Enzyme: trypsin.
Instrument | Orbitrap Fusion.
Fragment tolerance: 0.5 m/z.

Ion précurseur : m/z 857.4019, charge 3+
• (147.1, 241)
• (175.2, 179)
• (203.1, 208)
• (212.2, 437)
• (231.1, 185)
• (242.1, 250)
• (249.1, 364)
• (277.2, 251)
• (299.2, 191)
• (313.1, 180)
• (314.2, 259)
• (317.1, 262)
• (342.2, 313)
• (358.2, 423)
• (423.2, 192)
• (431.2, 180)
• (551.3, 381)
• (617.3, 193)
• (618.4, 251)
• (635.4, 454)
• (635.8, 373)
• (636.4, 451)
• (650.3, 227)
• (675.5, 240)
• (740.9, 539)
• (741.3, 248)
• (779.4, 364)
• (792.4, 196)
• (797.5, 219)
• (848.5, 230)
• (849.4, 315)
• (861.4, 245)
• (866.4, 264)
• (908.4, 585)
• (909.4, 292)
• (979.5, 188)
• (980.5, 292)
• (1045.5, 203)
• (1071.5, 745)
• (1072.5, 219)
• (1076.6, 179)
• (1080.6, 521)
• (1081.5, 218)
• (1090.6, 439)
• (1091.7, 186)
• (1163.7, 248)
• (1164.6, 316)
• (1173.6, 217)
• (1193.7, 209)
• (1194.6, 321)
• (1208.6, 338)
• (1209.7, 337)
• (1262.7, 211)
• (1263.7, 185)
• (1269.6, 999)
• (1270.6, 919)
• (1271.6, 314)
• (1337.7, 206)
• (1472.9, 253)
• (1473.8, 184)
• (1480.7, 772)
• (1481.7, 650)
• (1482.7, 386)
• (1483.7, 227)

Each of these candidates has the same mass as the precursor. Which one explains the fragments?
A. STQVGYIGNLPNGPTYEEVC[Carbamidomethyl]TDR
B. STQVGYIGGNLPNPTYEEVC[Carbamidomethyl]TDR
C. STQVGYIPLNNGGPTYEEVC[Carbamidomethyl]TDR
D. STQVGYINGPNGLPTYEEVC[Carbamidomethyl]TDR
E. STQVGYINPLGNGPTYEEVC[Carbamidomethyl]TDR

Pick B, STQVGYIGGNLPNPTYEEVC[Carbamidomethyl]TDR.

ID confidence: 99%
Annotated peaks: 175.2 is y1, 299.2 is b3-H2O, 317.1 is b3, 551.3 is y4, 618.4 is b6-H2O, 635.4 is y10++, 650.3 is y5, 740.9 is y12++, 779.4 is y6, 797.5 is y13++, 908.4 is y7, 909.4 is y7 iso1, 1071.5 is y8, 1072.5 is y8 iso1, 1090.6 is b11 or b20++, 1269.6 is y10, 1270.6 is y10 iso1, 1480.7 is y12, 1481.7 is y12 iso1